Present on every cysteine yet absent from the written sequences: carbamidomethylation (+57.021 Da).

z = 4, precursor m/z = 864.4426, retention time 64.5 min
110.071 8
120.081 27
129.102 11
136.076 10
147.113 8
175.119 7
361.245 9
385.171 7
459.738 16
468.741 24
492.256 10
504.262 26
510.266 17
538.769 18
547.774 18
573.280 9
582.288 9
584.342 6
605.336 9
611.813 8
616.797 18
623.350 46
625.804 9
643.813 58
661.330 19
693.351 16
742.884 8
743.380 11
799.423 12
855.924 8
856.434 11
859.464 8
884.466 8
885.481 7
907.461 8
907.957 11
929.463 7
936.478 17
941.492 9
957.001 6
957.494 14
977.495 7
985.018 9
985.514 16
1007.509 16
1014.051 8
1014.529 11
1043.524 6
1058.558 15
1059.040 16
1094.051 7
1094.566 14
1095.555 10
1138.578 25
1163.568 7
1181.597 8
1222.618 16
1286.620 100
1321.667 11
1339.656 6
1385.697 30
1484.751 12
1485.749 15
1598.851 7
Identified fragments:
| m/z | ion |
|---|---|
| 110.07 | imm H |
| 120.08 | imm F |
| 129.10 | y1-H2O |
| 147.11 | y1 |
| 361.25 | y3 |
| 385.17 | PSEA internal |
| 459.74 | b9-H2O²⁺ |
| 468.74 | b9²⁺ |
| 492.26 | b5-H2O |
| 504.26 | b10²⁺ |
| 510.27 | b5 |
| 538.77 | b11-H2O²⁺ |
| 547.77 | b11²⁺ |
| 582.29 | b12-H2O²⁺ |
| 605.34 | b6-H2O |
| 611.81 | y11-CH4SO²⁺ |
| 623.35 | b6 |
| 625.80 | b13-H2O²⁺ |
| 643.81 | y11²⁺ |
| 661.33 | b14-H2O²⁺ |
| 693.35 | y12²⁺ |
| 742.88 | y13²⁺ |
| 743.38 | y13²⁺+i |
| 799.42 | y14²⁺ |
| 929.46 | b19²⁺ |
| 936.48 | b9 |
| 941.49 | y17²⁺ |
| 977.50 | b20-NH3²⁺ |
| 985.02 | y18²⁺ |
| 985.51 | y18²⁺+i |
| 1007.51 | b10 |
| 1058.56 | y19²⁺ |
| 1094.05 | y20²⁺ |
| 1094.57 | b11 |
| 1163.57 | b12-H2O |
| 1181.60 | b12 |
| 1222.62 | y11-CH4SO |
| 1286.62 | y11 |
| 1339.66 | b14 |
| 1385.70 | y12 |
| 1484.75 | y13 |
| 1485.75 | y13+i |
Plausible peptides:
1. ASHTILPSEASSSAFSGNLLVVPM(+15.99)DGSHWVTIK [very high, 99%]
Molecular formula: C153H240N40O49S
Error: +5.0 ppm
Backbone bonds with an ion: 16 of 32
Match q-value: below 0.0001

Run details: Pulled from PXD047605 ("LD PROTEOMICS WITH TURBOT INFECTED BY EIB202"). Taxonomy: Scophthalmus maximus. Enzymatic digestion was performed using trypsin. Instrument: Q Exactive HF (fragmentation by HCD).